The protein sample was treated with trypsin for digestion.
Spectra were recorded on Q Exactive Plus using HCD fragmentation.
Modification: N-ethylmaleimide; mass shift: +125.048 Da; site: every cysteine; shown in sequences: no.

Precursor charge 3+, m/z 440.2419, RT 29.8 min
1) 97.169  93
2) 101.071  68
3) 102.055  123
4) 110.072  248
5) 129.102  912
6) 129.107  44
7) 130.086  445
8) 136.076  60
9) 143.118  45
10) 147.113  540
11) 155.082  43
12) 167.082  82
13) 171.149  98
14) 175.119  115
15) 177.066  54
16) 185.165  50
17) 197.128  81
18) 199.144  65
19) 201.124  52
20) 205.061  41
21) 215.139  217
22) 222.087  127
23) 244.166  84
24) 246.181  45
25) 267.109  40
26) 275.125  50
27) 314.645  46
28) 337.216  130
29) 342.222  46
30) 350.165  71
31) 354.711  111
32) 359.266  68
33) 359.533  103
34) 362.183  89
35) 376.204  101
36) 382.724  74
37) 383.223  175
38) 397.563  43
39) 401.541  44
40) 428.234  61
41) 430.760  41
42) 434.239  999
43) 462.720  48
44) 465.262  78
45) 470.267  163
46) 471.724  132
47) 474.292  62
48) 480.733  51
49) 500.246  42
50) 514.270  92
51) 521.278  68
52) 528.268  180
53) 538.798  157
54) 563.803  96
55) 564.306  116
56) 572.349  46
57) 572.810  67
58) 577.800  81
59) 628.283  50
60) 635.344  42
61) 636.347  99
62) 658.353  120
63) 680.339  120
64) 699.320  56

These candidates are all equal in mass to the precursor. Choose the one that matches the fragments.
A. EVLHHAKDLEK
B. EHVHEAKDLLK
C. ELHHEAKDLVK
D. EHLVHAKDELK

ELHHEAKDLVK (C). Ion types: b and y; matched: 1 for A, 2 for B, 8 for C and 3 for D.

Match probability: 99%
Ions assigned:
- a1, 102.055
- imm. H, 110.072
- y1-H2O, 129.102
- y1-NH3, 130.086
- y1, 147.113
- a2, 215.139
- y2, 246.181
- HE internal, 267.109
- HH internal, 275.125
- b5-H2O++, 314.645
- y6++, 337.216
- b6-H2O++, 350.165
- y3, 359.266
- y9+++, 359.533
- b3-H2O, 362.183
- prec-H2O+++, 434.239
- y8++, 470.267
- b8-H2O++, 471.724
- y4, 474.292
- b8++, 480.733
- b9-H2O++, 528.268
- y9++, 538.798
- b10-H2O++, 577.800
- b5-H2O, 628.283
- b6-H2O, 699.320